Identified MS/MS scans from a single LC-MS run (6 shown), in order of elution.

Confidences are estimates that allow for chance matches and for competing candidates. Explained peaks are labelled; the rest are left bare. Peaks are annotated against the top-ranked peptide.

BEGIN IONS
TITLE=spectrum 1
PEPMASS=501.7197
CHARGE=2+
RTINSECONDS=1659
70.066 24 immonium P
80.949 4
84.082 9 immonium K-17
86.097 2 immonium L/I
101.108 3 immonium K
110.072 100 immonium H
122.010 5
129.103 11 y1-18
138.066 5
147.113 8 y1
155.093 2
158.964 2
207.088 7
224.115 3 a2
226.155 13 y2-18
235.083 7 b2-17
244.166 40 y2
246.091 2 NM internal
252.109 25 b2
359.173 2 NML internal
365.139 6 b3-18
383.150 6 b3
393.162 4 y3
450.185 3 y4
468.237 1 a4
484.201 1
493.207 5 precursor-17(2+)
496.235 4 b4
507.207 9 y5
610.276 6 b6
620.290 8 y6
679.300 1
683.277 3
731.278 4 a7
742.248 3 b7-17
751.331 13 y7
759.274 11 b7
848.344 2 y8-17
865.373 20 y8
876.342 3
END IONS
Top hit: HNMLGGC[+45.9877]PK
Reliability: 90%

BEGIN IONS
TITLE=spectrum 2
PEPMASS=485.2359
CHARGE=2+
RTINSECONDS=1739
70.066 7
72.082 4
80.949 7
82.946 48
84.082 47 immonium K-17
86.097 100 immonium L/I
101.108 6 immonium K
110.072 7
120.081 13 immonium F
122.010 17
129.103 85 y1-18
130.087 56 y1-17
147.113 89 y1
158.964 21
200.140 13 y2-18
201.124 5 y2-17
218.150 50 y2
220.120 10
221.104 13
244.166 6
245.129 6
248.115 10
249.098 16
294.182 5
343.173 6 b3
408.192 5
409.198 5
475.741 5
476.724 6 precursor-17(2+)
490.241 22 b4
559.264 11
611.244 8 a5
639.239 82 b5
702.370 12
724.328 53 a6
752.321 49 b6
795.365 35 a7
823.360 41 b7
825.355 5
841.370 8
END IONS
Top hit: RGEFC[+45.9877]IAK
Reliability: 90%

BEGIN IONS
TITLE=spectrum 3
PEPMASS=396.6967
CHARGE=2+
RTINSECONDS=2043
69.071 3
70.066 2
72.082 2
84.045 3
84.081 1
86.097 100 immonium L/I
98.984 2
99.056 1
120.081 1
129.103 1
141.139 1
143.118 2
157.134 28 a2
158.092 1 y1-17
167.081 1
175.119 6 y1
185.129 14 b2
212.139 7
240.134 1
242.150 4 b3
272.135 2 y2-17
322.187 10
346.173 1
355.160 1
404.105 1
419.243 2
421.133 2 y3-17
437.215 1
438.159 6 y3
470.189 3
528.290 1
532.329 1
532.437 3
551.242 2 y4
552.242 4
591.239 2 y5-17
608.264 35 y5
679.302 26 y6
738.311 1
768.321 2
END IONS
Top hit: IAGLC[+45.9877]NR
Reliability: 90%

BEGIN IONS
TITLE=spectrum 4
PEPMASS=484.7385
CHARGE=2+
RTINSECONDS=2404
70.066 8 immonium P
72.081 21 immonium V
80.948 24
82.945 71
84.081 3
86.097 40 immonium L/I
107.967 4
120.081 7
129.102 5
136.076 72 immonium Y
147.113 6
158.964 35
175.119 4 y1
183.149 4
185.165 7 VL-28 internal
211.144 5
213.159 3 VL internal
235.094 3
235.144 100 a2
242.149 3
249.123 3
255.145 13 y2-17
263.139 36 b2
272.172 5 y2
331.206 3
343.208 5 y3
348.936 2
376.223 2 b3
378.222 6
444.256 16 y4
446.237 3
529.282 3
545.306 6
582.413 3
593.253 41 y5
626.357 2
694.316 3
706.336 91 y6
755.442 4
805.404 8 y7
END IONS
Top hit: YVLC[+45.9877]TAPR
Reliability: 90%

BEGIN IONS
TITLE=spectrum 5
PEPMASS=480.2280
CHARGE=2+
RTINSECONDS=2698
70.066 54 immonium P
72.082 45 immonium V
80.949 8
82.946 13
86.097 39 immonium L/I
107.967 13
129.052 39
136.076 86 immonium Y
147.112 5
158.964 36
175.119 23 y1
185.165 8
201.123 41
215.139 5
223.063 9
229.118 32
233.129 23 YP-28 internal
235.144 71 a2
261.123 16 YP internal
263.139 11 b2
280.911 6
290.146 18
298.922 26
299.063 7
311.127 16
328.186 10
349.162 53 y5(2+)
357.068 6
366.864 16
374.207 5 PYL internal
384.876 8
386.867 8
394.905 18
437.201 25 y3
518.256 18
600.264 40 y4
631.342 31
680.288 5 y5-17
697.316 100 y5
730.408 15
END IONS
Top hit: VYPYLC[+45.9877]R
Reliability: 90%

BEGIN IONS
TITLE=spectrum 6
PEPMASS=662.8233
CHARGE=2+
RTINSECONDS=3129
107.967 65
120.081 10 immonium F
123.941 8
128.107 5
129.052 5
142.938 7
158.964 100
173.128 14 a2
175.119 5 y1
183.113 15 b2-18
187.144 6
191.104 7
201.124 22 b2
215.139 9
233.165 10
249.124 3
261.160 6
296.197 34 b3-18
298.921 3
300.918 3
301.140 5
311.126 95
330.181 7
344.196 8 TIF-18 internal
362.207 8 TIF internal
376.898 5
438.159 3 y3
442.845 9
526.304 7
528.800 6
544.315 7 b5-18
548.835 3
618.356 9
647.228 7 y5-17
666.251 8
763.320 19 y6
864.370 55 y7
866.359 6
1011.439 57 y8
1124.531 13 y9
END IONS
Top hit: VTIFTVPENC[+45.9877]R
Reliability: 90%

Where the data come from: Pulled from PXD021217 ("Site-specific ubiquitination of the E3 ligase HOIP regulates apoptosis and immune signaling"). Sample from Homo sapiens. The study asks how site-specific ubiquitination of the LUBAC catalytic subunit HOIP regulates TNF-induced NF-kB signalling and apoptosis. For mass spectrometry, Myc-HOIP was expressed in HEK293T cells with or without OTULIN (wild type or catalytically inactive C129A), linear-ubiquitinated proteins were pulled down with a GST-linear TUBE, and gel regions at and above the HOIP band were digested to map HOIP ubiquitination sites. Sample conditions: strain: HEK293T; material: cells; extract: GST-linear TUBE pulldown, in-gel tryptic digest. Protease used: trypsin. Acquired on Q Exactive with HCD.